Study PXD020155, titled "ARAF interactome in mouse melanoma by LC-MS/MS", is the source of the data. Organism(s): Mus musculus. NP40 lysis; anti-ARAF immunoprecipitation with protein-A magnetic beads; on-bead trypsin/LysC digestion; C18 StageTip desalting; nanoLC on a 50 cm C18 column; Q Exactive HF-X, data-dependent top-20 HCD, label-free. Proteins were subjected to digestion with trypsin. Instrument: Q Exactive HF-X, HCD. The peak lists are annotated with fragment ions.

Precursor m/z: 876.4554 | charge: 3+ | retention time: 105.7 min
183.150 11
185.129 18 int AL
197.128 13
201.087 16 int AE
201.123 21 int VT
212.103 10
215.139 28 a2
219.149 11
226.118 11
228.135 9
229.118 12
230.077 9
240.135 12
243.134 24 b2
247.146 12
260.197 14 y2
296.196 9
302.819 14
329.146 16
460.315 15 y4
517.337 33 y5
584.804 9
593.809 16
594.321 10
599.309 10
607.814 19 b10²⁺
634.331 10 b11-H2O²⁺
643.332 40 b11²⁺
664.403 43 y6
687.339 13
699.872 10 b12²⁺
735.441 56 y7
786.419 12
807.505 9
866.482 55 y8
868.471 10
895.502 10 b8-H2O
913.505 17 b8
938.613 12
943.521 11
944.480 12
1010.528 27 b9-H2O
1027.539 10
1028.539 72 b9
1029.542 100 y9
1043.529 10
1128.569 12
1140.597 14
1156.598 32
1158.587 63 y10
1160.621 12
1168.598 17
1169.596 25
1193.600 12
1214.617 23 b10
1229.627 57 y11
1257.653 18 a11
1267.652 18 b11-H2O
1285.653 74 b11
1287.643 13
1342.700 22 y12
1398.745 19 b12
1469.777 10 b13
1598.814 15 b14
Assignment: ELVTNRTVDWALAEYMAFGSLLK
Est. probability: 0.99
Competing matches: none found
PTMs: none | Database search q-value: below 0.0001 | Order not fixed by the main ion series: E1-L2, V3-V8, S20-L21, L22-K23